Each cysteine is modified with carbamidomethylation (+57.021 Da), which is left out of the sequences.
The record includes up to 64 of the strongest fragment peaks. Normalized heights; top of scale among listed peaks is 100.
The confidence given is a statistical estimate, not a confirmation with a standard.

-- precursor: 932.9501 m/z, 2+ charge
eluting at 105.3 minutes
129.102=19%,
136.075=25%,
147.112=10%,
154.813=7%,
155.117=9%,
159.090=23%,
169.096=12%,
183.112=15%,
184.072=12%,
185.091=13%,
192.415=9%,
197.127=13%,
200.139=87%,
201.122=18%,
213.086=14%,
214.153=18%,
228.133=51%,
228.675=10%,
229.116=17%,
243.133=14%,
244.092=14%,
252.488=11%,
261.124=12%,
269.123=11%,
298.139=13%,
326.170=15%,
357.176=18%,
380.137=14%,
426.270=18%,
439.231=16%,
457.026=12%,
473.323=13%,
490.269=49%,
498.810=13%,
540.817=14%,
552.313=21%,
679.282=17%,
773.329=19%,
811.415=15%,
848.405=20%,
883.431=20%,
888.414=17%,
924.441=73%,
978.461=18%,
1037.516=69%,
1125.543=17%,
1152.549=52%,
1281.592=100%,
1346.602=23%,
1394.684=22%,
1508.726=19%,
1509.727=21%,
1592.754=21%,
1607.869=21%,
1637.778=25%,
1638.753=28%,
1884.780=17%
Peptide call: NIENIEDINEELYTR
Confidence in the match: 99%
Modifications: none; Molecular formula: C79H125N21O31; Calculated mass: 1863.8850 Da; Intensity explained: 51%; Observed mass: 1863.886 Da; Stretches of unproven order: N1-I2, N9-E11, Y13-R15
Peak labels:
1281.592  y10
200.139  a2
924.441  y7
1037.516  y8
1152.549  y9
228.133  b2
1637.778  y13
136.075  immonium Y
1394.684  y11
1509.727  y12 M+1
552.313  y4
1508.726  y12
357.176  b3
201.122  int(DI-CO)
229.116  int(DI)
439.231  y3
243.133  int(IE)
244.092  int(EN)

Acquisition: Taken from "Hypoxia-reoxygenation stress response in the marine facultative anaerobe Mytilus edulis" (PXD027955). The sample derives from Mytilus edulis. Digestion: trypsin. Acquisition was done on Q Exactive.